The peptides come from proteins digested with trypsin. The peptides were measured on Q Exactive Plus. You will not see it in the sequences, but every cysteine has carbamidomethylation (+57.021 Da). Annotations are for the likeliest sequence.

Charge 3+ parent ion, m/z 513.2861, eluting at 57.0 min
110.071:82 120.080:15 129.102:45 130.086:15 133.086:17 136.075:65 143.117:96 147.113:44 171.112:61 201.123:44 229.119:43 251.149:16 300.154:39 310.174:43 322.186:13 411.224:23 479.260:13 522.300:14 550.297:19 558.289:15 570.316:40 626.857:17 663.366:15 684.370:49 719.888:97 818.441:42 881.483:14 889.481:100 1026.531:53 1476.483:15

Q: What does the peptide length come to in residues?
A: 13 residues.

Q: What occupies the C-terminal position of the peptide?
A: K (lysine).

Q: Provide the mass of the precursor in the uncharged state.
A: 1536.836 Da, the result of (m/z minus 1.00728) times 3.

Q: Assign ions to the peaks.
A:
- 110.07: immonium H
- 120.08: immonium F
- 129.10: y1-H2O
- 130.09: y1-NH3
- 136.08: immonium Y
- 143.12: a2
- 147.11: y1
- 171.11: b2
- 201.12: DI-CO internal
- 229.12: DI internal
- 251.15: LH internal
- 300.15: ADI internal
- 310.17: y2
- 322.19: LHA internal
- 411.22: y3
- 479.26: DILH internal
- 558.29: y4
- 570.32: y9 2+
- 626.86: y10 2+
- 684.37: y11 2+
- 719.89: y12 2+
- 818.44: y6
- 889.48: y7
- 1026.53: y8

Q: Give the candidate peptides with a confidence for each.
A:
1. VADILHALFFTYK | high, 99%

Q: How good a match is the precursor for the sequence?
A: Taking 513.2853 as the calculated m/z, the error equals +1.6 ppm.

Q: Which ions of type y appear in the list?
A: y1, y2, y3, y4, y6, y7, y8, y9, y10, y11 and y12.

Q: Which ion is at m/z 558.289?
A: You are looking at y4 at m/z 558.289, which corresponds to the last 4 residues (FTYK), charge 1+.